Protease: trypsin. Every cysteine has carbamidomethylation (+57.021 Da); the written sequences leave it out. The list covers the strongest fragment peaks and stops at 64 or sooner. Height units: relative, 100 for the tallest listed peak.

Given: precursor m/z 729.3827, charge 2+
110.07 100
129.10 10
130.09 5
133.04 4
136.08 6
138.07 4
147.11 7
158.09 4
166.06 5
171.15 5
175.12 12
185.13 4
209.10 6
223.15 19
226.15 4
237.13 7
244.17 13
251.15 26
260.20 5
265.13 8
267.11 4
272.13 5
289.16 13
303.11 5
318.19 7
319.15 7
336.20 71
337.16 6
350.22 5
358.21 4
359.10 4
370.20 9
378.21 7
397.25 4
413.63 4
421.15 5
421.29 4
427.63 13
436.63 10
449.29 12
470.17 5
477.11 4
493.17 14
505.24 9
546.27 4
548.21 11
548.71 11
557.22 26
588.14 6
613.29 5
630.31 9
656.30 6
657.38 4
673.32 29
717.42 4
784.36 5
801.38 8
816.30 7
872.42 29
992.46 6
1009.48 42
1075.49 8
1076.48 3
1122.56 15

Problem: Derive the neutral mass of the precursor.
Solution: 1456.751 Da. Working: subtract the proton mass 1.00728 from the m/z, then multiply by 2.

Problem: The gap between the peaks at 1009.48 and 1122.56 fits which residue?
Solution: The peaks are 113.08 apart, matching leucine or isoleucine (L/I) with residue mass 113.08.

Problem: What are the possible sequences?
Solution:
1) VVHLHAQPGTENR - secure, 99%

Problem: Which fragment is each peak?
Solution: 110.07 is H immonium | 158.09 is y1-NH3 | 171.15 is a2 | 175.12 is y1 | 209.10 is internal HA | 223.15 is internal HL-CO | 237.13 is internal VH | 251.15 is internal HL | 272.13 is y2-NH3 | 289.16 is y2 | 318.19 is b3-H2O | 336.20 is b3 | 337.16 is y6++ | 350.22 is internal VHL | 421.29 is a4 | 449.29 is b4 | 505.24 is y9++ | 630.31 is y11++ | 656.30 is y6-NH3 | 657.38 is b6 | 673.32 is y6 | 784.36 is y7-NH3 | 801.38 is y7 | 872.42 is y8 | 992.46 is y9-NH3 | 1009.48 is y9 | 1122.56 is y10

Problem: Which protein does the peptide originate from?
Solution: Pro-epidermal growth factor (Egf, P07522), residues 298 to 310.

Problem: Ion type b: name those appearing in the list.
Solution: b3, b4 and b6.